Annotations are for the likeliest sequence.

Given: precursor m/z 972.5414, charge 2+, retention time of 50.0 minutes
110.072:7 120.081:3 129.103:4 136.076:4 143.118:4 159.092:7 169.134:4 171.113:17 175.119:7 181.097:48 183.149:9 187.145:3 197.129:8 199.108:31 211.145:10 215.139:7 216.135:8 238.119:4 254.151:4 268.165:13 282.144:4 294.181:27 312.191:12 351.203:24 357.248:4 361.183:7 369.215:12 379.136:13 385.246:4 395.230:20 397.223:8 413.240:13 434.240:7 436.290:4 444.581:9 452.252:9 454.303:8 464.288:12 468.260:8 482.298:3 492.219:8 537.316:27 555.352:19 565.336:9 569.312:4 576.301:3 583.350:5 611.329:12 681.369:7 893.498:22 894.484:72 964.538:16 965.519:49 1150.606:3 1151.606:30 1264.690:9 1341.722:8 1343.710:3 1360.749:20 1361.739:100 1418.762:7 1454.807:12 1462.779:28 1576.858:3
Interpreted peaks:
y1: 175.119
y3: 361.183
y5: 611.329
y8: 894.484
y9: 965.519
y10: 1151.606
y10²⁺: 576.301
y11: 1264.690
y12: 1361.739
y12²⁺: 681.369
y13: 1462.779
b2: 171.113
b3: 268.165
b4: 369.215
b5: 482.298
b6: 583.350
y12-H2O: 1343.710
b4-H2O: 351.203
b5-H2O: 464.288
b6-H2O: 565.336
a2: 143.118
a5: 454.303
a6: 555.352
int(PT-H2O): 181.097
int(LP-CO): 183.149
int(TI-CO): 187.145
int(TI-H2O): 197.129
int(PT): 199.108
int(LP): 211.145
int(TI): 215.139
int(LPT-H2O): 294.181
int(LPT): 312.191
int(PLW): 397.223
int(PTIT): 413.240
int(PLWA): 468.260
immonium H: 110.072
immonium W: 159.092
Ranked matches:
#1 GLPTITPLWAPSVHIGQ(+0.98)R	0.99
Modified residues: deamidation on Q17
Calculated monoisotopic mass: 1943.0629 Da
Precursor mass error: +2.8 ppm
Protein: Astacin-like metalloendopeptidase (ASTL, Q6HA08)
Protein's organism: Homo sapiens

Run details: Organism: Homo sapiens. Proteins were cut into peptides with trypsin. Tandem mass spectra were obtained by HCD.